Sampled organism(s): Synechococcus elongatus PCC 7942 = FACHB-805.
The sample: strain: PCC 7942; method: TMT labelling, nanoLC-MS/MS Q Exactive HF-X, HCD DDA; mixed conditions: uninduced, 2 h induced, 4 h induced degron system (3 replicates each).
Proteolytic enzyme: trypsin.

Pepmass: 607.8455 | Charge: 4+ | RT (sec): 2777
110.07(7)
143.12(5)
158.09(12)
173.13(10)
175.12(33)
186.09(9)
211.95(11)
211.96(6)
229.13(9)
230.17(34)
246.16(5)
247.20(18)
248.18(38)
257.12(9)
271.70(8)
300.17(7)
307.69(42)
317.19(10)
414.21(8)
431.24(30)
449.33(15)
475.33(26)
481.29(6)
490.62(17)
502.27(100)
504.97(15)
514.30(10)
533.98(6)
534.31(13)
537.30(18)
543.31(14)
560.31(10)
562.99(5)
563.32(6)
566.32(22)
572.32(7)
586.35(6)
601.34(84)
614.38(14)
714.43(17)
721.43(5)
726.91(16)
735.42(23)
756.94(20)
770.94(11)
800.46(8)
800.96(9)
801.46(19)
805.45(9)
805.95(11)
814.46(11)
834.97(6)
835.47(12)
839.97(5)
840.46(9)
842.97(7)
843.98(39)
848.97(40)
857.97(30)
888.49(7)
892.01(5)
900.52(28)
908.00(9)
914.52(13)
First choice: (tmt)-RIDTVNRITGNASSIVANAAR (99%)
Chemical formula: C98[13C]4H179N34[15N]O33 | Matched intensity: 64% | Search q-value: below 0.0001 | Neutral mass: 2427.353 Da | Order not fixed by the main ion series: R1-D3, T4-N11
Ions assigned: 158.09 is y1-NH3, 175.12 is y1, 186.09 is int NA, 229.13 is y2-NH3, 230.17 is whole tag, 246.16 is y2, 257.12 is int ANA, 300.17 is y3-NH3, 307.69 is b3^2, 317.19 is y3, 414.21 is y4-NH3, 431.24 is y4, 490.62 is b11^3, 502.27 is y5, 514.30 is b12^3, 534.31 is b7-NH3^2, 543.31 is b13^3, 572.32 is b14^3, 601.34 is y6, 614.38 is b3, 714.43 is y7, 726.91 is b11-NH3^2, 735.42 is b11^2, 770.94 is b12^2, 801.46 is y8, 805.45 is b13-H2O^2, 805.95 is b13-NH3^2, 814.46 is b13^2, 848.97 is b14-H2O^2, 857.97 is b14^2, 888.49 is y9, 908.00 is y18^2, 914.52 is b15^2